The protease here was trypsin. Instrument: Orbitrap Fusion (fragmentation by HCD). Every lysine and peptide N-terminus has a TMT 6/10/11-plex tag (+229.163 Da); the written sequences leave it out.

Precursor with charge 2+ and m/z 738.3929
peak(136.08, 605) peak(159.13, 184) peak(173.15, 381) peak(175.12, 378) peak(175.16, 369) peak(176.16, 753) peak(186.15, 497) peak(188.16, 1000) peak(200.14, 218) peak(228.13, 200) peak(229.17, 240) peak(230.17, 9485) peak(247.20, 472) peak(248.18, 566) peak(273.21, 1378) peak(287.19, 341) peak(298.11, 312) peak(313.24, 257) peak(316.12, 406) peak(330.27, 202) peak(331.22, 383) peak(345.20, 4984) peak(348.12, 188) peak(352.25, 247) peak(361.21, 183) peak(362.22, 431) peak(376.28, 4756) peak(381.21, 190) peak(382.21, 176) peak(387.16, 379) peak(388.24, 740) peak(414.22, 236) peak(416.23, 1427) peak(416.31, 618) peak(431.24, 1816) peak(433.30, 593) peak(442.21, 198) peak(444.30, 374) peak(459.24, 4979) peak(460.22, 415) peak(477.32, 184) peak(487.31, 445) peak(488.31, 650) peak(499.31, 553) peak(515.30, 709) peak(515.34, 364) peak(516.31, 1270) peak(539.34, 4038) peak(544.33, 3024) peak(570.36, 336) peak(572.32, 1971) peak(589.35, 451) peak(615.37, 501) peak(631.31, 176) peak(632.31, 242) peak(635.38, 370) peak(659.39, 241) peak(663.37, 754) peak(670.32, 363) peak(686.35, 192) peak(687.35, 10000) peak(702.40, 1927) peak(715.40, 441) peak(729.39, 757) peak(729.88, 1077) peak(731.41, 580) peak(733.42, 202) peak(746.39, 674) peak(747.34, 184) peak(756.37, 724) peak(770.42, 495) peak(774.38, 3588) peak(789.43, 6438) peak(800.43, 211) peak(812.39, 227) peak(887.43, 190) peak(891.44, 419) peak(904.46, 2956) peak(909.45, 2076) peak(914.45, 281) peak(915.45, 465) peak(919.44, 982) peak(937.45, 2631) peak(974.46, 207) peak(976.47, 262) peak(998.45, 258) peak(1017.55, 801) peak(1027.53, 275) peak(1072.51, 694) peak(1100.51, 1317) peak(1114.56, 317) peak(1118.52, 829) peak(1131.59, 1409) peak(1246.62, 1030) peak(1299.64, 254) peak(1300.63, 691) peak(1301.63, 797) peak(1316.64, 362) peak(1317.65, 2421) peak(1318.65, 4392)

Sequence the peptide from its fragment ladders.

Charge 2+ and m/z 738.3929 put the neutral mass of the precursor at 1474.771 Da.

We read the y series from the C-terminus, starting from water plus a proton (19.018):
y1 376.28: +357.26 = K(+229.16)
y2 539.34: +163.06 = Y
y3 702.40: +163.06 = Y
y4 789.43: +87.03 = S
y5 904.46: +115.03 = D
y6 1017.55: +113.09 = L/I
y7 1131.59: +114.04 = N
The whole peptide (MH+) lies 344.19 above the last y ion, matching D with the terminal +229.16

Take a proton (1.007) as the start and read the b series from the N-terminus:
b1 345.20: +344.19 = D with the terminal +229.16
b2 459.24: +114.04 = N
b3 572.32: +113.08 = L/I
b4 687.35: +115.03 = D
b5 774.38: +87.03 = S
b6 937.45: +163.07 = Y
b7 1100.51: +163.06 = Y
From the final b ion to the full peptide (MH+, water subtracted): 357.26 = K(+229.16)

Answer: the peptide is DNIDSYYK, with calculated mass 1474.771 Da. The steps do not tell L from I, so the letters chosen there are not shown by the ladders.

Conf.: firm
Identified fragments: Y immonium (136.08) | internal NI-CO (200.14) | internal NI (228.13) | intact tag (230.17) | b1 (345.20) | y1 (376.28) | a2 (431.24) | b2-NH3 (442.21) | b2 (459.24) | y2 (539.34) | a3 (544.33) | b3 (572.32) | b4-NH3 (670.32) | b4 (687.35) | y3 (702.40) | parent-H2O++ (729.39) | parent-NH3++ (729.88) | a5 (746.39) | b5-H2O (756.37) | b5 (774.38) | y4 (789.43) | y5-NH3 (887.43) | y5 (904.46) | a6 (909.45) | b6-H2O (919.44) | b6 (937.45) | y6 (1017.55) | a7 (1072.51) | b7 (1100.51) | y7-NH3 (1114.56) | y7 (1131.59)